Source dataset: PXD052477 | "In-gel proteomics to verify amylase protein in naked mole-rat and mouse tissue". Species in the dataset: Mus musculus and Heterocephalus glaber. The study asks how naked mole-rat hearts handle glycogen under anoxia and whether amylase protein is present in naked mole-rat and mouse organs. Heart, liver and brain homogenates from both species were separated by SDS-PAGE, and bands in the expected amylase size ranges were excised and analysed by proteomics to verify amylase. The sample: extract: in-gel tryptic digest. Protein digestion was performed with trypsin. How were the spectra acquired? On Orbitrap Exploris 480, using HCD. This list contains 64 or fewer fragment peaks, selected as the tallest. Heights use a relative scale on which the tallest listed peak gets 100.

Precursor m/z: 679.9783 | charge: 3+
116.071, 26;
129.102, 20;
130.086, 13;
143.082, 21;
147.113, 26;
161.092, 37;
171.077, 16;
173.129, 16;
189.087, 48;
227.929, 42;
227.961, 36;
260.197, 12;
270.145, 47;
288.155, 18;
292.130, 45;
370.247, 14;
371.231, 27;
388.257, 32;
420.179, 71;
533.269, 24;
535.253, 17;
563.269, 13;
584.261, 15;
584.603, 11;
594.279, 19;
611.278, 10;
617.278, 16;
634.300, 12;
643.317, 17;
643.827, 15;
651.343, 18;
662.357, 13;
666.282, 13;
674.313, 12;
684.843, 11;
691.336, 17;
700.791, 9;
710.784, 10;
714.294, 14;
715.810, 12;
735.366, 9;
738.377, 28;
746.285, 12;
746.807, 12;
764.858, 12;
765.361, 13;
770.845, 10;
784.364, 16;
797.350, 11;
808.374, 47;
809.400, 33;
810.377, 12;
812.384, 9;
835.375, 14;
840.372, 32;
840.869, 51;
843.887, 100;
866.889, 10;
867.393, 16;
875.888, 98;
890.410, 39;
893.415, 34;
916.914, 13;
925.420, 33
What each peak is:
- y1-H2O, 129.102
- y1-NH3, 130.086
- y1, 147.113
- a2, 161.092
- b2-H2O, 171.077
- b2, 189.087
- y2, 260.197
- b3-H2O, 270.145
- b3, 288.155
- y4, 535.253
- y14+++, 584.261
- y10++, 643.317
- y6, 735.366
- y13-CH4SO++, 808.374
- y13++, 840.372
- y13++ isotope, 840.869
- y14-CH4SO++, 843.887
- y14-H2O++, 866.889
- y14-H2O++ isotope, 867.393
- y14++, 875.888
- y15-NH3++, 916.914
- y15++, 925.420
Candidates:
* STVASC[Carbamidomethyl]M[Oxidation]HRQETVDC[Carbamidomethyl]LK 99%
Modifications: carbamidomethylation on C6, oxidation on M7 and carbamidomethylation on C15; Formula: C80H136N26O30S3; Theoretical neutral mass: 2036.9078 Da; Error: +2.6 ppm; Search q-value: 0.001; Precursor neutral mass: 2036.913 Da; Order not fixed by the main ion series: S1-T2, S5-M7, H8-E11, T12-V13, D14-C15